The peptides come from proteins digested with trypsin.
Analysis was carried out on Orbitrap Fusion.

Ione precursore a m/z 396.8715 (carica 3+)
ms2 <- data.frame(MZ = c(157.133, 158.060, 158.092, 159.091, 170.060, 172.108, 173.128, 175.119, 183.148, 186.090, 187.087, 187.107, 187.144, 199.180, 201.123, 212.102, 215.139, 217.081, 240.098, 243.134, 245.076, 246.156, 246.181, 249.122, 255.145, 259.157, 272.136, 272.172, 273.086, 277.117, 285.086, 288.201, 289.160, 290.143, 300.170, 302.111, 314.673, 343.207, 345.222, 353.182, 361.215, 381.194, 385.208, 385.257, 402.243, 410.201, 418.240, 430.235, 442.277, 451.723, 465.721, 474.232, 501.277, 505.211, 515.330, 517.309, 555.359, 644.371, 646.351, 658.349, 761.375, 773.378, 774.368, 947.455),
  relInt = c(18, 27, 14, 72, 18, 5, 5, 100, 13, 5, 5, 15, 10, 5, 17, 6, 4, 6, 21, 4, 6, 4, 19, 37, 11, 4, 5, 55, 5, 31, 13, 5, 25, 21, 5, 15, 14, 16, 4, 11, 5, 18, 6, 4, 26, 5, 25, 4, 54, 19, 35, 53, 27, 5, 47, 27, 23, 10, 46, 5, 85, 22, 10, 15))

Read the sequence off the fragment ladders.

The precursor ion (m/z 396.8715, charge 3+) has a neutral mass of 1187.593 Da.

y series, reading in from the C-terminus, initial value water plus a proton (19.018):
y1 175.119: +156.101 = R
y2 290.143: +115.024 = D
y3 418.240: +128.097 = K
y4 517.309: +99.069 = V
y5 646.351: +129.042 = E
y6 761.375: +115.024 = D
y7 947.455: +186.080 = W
From the last y ion up to MH+: 241.14 = possibly L/I + Q (order not shown)

These singly charged ions give only part of the sequence: <241.14>WDEVKDR.

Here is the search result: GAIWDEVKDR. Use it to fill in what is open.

Gap 241.14 -> GAI (241.143)
The whole peptide comes to 1187.593 Da, against 1187.593 measured.

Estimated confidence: confident, 99%
Peak labels: 158.092 (y1-NH3), 159.091 (imm(W)), 175.119 (y1), 217.081 (DE-CO internal), 245.076 (DE internal), 259.157 (y4²⁺), 272.136 (y2-H2O), 290.143 (y2), 300.170 (IW internal), 302.111 (WD internal), 314.673 (y5-H2O²⁺), 381.194 (y6²⁺), 418.240 (y3), 465.721 (y7-NH3²⁺), 474.232 (y7²⁺), 517.309 (y4), 646.351 (y5), 761.375 (y6), 947.455 (y7)